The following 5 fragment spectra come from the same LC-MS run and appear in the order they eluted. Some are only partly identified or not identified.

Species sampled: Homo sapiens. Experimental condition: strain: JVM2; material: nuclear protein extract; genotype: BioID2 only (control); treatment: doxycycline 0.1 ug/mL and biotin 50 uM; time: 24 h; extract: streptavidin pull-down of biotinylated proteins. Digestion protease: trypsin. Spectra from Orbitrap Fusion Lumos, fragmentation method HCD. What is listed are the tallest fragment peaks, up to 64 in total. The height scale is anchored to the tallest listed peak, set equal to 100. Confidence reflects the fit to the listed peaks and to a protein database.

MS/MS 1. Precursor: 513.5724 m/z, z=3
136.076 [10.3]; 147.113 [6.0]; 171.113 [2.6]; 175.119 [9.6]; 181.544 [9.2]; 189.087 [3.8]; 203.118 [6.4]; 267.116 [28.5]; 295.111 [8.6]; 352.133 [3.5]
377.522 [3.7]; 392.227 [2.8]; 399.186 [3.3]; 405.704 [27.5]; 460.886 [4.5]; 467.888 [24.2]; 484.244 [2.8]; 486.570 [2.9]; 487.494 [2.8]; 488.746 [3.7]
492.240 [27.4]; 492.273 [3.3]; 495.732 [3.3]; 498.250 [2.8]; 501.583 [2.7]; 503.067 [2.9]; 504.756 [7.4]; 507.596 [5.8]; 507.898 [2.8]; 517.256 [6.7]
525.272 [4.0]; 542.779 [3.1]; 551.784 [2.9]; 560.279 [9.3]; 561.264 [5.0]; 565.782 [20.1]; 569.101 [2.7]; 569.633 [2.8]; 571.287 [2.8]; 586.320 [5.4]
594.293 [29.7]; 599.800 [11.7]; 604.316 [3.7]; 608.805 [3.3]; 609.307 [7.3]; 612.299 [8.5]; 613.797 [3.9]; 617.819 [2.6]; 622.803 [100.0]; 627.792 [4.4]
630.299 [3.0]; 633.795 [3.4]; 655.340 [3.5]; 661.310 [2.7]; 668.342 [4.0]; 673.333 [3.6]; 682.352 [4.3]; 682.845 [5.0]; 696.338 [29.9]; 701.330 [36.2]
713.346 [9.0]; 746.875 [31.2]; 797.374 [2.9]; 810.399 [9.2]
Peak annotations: 175.119 is y1 +R; 561.264 is y5; 488.746 is y9++; 517.256 is y10++ +G; 565.782 is y11++ +P; 594.293 is y12++ +G; 622.803 is y13++ +G; 696.338 is y14++ +F; 295.111 is b2 +M[Oxidation]F; 352.133 is b3 +G; 613.797 is y13-H2O++; 267.116 is a2; 492.240 is p-CH4SO+++; 507.898 is p-NH3+++
Possible sequences:
#1 M[Oxidation]FGGPGTASRPS[Formyl]SSR - long shot, 30%
#2 M[Oxidation]FGGPGTASRPSS[Formyl]SR - long shot, 30%
#3 M[Oxidation]FGGPGTASRPSSS[Formyl]R - long shot, 30%
Positional isomers that this scan does not fully resolve.
Precursor neutral mass: 1537.695 Da

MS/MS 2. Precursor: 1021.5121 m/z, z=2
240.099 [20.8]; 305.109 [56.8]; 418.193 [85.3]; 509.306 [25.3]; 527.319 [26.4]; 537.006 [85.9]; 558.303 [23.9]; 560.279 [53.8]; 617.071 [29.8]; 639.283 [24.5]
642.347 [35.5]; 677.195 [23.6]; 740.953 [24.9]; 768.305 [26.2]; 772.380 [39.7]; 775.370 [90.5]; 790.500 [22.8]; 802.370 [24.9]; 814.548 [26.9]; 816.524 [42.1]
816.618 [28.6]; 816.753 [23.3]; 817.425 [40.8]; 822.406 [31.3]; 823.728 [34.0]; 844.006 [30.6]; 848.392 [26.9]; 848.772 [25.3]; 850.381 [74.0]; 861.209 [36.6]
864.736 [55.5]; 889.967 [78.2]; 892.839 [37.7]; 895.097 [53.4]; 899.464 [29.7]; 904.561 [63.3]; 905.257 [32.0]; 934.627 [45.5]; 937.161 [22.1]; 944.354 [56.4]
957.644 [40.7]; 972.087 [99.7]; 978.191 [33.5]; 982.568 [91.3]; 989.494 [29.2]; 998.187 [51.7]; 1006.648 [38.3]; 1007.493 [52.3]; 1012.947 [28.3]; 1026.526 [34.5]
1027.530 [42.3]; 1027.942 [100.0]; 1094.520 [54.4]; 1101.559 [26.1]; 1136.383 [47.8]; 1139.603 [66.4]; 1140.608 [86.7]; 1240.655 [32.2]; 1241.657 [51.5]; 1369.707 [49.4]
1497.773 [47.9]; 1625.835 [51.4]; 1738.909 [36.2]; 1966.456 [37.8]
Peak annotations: 305.109 is y3 +N[Deamidated]GN; 418.193 is y4 +L; 802.370 is y7 +QQQ; 527.319 is b5; 642.347 is b6 +D; 1026.526 is b9 +QQQ; 1139.603 is b10 +L; 1240.655 is b11 +T; 509.306 is b5-H2O; 1027.530 is b9 isotope; 1140.608 is b10 isotope
Possible sequences:
#1 GKVEIDQQQLTQQQLN[Deamidated]GN - likely, 70%
#2 GKVEIDQQQLTQ[Deamidated]QQLNGN - long shot, 10%
Positional isomers that this scan does not fully resolve.
Precursor neutral mass: 2041.010 Da

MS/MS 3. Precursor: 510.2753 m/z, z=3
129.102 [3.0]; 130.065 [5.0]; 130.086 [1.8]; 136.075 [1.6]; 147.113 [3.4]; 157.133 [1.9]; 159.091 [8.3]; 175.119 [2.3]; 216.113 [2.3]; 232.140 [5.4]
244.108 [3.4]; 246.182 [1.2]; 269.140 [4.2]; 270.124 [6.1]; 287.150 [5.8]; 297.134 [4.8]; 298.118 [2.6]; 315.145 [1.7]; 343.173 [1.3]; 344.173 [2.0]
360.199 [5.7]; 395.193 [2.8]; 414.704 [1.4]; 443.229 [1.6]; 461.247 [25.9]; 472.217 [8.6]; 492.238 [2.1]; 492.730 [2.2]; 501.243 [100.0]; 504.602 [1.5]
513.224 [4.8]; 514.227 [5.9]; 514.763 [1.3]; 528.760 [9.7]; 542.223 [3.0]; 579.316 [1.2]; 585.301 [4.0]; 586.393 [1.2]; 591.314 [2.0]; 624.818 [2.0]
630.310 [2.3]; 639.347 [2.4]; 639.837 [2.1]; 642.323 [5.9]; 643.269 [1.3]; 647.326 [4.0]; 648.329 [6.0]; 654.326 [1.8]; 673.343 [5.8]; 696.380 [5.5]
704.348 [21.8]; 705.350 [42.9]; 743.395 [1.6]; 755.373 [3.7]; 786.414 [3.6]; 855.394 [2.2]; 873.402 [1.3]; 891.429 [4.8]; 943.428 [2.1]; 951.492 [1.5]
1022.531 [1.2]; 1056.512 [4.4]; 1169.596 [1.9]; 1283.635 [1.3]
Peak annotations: 147.113 is y1 +K; 246.182 is y2 +V; 586.393 is y5 +LLN; 639.837 is y10++; 696.380 is y11++ +L; 414.704 is b6++; 943.428 is b7 +D; 472.217 is b7++; 1056.512 is b8 +L; 528.760 is b8++; 1169.596 is b9 +L; 585.301 is b9++; 1283.635 is b10 +N; 642.323 is b10++; 129.102 is y1-H2O; 130.086 is y1-NH3; 504.602 is p-NH3+++; 136.075 is imm. Y
Possible sequences:
#1 HLREYQ[Deamidated]DLLNVK - very likely, 90%
Backbone bonds with an ion: 8 of 11
Precursor neutral mass: 1527.804 Da

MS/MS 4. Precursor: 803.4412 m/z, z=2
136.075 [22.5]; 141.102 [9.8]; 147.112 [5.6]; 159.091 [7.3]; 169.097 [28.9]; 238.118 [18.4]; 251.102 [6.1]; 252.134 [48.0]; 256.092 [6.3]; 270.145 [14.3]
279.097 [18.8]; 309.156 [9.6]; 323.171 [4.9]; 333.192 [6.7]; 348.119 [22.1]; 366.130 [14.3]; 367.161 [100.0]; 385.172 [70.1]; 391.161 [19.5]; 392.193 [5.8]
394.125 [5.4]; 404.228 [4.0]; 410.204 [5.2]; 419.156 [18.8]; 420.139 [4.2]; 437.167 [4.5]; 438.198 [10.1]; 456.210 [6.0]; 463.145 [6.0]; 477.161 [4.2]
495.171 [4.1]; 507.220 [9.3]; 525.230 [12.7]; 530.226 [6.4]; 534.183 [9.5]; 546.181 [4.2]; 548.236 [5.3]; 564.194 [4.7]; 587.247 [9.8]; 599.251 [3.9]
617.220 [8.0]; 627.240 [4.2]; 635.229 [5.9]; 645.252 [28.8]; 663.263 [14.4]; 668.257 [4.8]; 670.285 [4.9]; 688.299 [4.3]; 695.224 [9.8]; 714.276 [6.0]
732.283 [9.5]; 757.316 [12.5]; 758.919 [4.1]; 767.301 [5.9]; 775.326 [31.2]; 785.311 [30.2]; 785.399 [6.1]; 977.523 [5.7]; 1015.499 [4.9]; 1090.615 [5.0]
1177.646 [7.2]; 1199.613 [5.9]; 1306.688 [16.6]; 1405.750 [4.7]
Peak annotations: 147.112 is y1 +K; 977.523 is y8; 1090.615 is y9 +L; 1177.646 is y10 +S; 1306.688 is y11 +E; 1405.750 is y12 +V; 1015.499 is b8; 1199.613 is b10 +IA
Possible sequences:
#1 K[Lactyl]VESLQEEIAFLK - toss-up, 40%
Precursor neutral mass: 1604.868 Da

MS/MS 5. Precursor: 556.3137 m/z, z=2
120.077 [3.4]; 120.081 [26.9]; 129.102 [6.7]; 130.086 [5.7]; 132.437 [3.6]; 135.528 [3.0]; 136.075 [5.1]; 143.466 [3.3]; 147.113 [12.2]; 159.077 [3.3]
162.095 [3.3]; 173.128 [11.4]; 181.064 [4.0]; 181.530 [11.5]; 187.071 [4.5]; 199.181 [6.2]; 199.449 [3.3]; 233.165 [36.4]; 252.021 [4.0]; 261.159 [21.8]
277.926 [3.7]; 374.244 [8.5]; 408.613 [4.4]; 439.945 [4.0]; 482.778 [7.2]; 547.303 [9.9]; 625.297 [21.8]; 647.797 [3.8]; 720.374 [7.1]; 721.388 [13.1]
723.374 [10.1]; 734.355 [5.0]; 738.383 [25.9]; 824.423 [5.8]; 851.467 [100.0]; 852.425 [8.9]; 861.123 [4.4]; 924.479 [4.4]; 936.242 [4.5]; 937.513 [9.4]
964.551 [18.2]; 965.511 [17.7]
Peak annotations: 147.113 is y1 +K; 625.297 is y5; 738.383 is y6 +L; 851.467 is y7 +I; 964.551 is y8 +L; 482.778 is y8++; 261.159 is b2 +FL; 374.244 is b3 +I; 721.388 is b6 +LPD[Cation:Na]; 852.425 is b7 +M; 965.511 is b8 +L; 129.102 is y1-H2O; 130.086 is y1-NH3; 720.374 is y6-H2O; 233.165 is a2; 937.513 is a8; 547.303 is p-H2O++; 120.081 is imm. F
Possible sequences:
#1 FLILPDMLK with a sodium ion in place of a proton (+21.982 Da) (unlocalised) - very likely, 90%
Precursor neutral mass: 1110.613 Da